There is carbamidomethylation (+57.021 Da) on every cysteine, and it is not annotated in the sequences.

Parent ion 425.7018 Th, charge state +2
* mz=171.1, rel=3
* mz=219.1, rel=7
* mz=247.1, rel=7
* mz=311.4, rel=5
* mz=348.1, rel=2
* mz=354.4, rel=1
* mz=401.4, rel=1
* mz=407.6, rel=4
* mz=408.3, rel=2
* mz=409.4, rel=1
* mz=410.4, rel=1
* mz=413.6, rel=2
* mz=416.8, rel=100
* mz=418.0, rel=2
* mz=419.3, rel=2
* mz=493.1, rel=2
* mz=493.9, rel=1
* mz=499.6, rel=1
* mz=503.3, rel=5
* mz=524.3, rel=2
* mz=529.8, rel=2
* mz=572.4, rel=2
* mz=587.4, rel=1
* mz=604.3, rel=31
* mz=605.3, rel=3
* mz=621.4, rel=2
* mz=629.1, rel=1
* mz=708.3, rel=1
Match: DMTADIGK (0.90)
PTMs: none | Calculated mass: 849.3902 Da | Precursor error: -1.4 ppm | Cleavages seen: 3 of 7 | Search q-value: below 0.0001 | Precursor neutral mass: 849.389 Da
Peaks accounted for: 503.3 is y5, 604.3 is y6 +T, 247.1 is b2 +DM, 348.1 is b3 +T, 419.3 is b4 +A, 219.1 is a2, 416.8 is parent-H2O²⁺, 605.3 is y6 13C

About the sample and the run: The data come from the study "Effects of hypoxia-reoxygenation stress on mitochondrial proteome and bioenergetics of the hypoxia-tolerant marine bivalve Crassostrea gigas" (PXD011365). The sample originates from Magallana gigas. Sample conditions: material: gill mitochondria; extract: phosphoprotein-enriched mitochondrial proteins. The proteins had been digested by trypsin. Expect fragment mass errors of up to 0.5 m/z.